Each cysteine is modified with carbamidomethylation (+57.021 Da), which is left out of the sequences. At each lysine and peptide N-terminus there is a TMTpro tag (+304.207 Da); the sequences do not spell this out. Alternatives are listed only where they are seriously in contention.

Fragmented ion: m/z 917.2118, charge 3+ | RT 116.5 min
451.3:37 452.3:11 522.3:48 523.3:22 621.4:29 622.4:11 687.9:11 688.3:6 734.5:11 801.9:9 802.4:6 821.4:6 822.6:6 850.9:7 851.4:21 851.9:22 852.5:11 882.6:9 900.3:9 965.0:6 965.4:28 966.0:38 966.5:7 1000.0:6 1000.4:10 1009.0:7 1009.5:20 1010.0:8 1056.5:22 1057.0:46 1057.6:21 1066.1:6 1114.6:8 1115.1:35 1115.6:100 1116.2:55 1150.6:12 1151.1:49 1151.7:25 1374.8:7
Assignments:
| m/z | ion |
|---|---|
| 451.3 | y1 |
| 522.3 | y2 |
| 621.4 | y3 |
| 734.5 | y4 |
| 801.9 | b13^2 |
| 851.4 | b14^2 |
| 965.4 | b16^2 |
| 1009.0 | b17^2 |
| 1115.1 | b19^2 |
| 1150.6 | b20^2 |
| 1056.5 | b18-H2O^2 or b18-NH3^2 |
| 452.3 | y1 iso1 |
| 523.3 | y2 iso1 |
| 622.4 | y3 iso1 |
ID: TVSEALQGALVDLVDLSLVAK (highly likely)
Molecular formula: C111[13C]14H215N25[15N]4O38
Monoisotopic mass: 2748.6134 Da
Precursor error: +0.1 ppm
Share of listed intensity explained: 38%
Cleavages seen: 7 of 20
From protein: Non-specific DNA-binding protein Dps / Iron-binding ferritin-like antioxidant protein / Ferroxidase (KY5_5884, A0A291QH19)
Protein positions: 15-35
Species: Streptomyces formicae

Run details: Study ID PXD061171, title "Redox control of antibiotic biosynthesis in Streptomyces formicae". The sample was sourced from Streptomyces formicae. Sample conditions: material: whole-cell biomass; medium: SFM agar; time: 5 days growth. Digestion enzyme: trypsin. MS/MS on Orbitrap Eclipse, fragmentation by CID. Fragment masses are of low resolution, good to about 0.5 m/z.